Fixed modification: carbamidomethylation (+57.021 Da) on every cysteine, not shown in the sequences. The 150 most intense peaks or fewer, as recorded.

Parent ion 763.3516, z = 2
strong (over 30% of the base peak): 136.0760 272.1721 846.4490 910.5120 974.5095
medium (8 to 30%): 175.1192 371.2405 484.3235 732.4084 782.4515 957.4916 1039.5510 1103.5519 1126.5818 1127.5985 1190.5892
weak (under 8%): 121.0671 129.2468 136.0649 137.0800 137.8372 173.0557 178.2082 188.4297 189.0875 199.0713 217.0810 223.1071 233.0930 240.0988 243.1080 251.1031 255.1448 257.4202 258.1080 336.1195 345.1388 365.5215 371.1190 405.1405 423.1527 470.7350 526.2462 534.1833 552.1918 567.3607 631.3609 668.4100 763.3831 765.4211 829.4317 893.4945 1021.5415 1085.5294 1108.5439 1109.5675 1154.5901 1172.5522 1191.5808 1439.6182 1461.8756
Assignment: GDYSEQNTM[Oxidation]LVPR
Estimated confidence: high
Precursor mass error: +0.5 ppm; Matched intensity: 88%; Protein's organism: Trichoplusia ni
Peak labels: 175.1192 -> y1 | 272.1721 -> y2 | 371.2405 -> y3 | 484.3235 -> y4 | 631.3609 -> y5 | 732.4084 -> y6 | 846.4490 -> y7 | 974.5095 -> y8 | 1103.5519 -> y9 | 1190.5892 -> y10 | 173.0557 -> b2 | 336.1195 -> b3 | 423.1527 -> b4 | 552.1918 -> b5 | 255.1448 -> y2-NH3 | 567.3607 -> y5-CH4SO | 668.4100 -> y6-CH4SO | 782.4515 -> y7-CH4SO | 829.4317 -> y7-NH3 | 910.5120 -> y8-CH4SO | 957.4916 -> y8-NH3 | 1039.5510 -> y9-CH4SO | 1126.5818 -> y10-CH4SO | 405.1405 -> b4-H2O | 534.1833 -> b5-H2O | 189.0875 -> internal SE-CO | 199.0713 -> internal SE-H2O | 217.0810 -> internal SE | 223.1071 -> internal YS-CO | 233.0930 -> internal YS-H2O | 240.0988 -> internal EQ-H2O | 243.1080 -> internal QN | 251.1031 -> internal YS | 258.1080 -> internal EQ | 345.1388 -> internal SEQ | 136.0760 -> immonium Y | 137.0800 -> immonium Y iso1

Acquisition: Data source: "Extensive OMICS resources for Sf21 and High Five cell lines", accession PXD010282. The study's record names Spodoptera frugiperda and Trichoplusia ni. Sample details: strain: High Five; material: cells; extract: tryptic peptides, high pH reversed-phase prefractionated; method: MaxQuant Andromeda peak list, HCD FTMS. The peptides result from digestion with trypsin. Where isotope peaks gave a fragment's charge, it was converted to its singly charged m/z.